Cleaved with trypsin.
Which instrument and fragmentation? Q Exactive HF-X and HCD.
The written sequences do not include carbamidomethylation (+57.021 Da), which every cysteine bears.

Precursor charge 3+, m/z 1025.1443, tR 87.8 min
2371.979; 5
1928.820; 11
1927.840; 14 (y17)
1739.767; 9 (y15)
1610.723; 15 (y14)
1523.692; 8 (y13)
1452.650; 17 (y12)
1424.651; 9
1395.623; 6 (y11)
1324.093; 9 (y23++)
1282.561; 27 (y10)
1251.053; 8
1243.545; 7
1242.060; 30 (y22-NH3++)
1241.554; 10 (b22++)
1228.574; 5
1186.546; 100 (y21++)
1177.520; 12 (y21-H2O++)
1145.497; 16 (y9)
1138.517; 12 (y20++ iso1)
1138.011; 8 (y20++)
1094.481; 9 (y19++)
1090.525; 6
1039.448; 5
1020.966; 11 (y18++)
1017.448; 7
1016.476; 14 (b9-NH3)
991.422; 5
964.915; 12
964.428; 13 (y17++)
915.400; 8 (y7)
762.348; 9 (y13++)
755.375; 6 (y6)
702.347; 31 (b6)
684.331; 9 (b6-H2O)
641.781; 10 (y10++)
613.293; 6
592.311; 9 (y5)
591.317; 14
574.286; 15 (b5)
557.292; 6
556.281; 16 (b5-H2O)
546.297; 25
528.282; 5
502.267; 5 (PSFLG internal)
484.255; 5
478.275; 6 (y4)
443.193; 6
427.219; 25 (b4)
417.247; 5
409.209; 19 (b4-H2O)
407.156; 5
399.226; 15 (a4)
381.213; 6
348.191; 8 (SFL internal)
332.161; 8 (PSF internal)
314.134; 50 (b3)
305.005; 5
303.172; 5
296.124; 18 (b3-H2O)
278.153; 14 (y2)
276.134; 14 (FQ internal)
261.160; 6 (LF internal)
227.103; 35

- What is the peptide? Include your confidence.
  P[Oxidation]EALFQPSFLGMESAGIHETCYNSIMK
Probability correct: 0.99

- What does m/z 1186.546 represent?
  m/z 1186.546, ion y21++, the last 21 residues (PSFLGMESAGIHETCYNSIMK), charge 2+.

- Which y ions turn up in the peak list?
  y2, y4, y5, y6, y7, y9, y10, y11, y12, y13, y14, y15, y17, y18, y19, y20, y21 and y23.

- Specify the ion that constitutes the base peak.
  The annotation at m/z 1186.546 is y21++, which stands for the last 21 residues (PSFLGMESAGIHETCYNSIMK), charge 2+.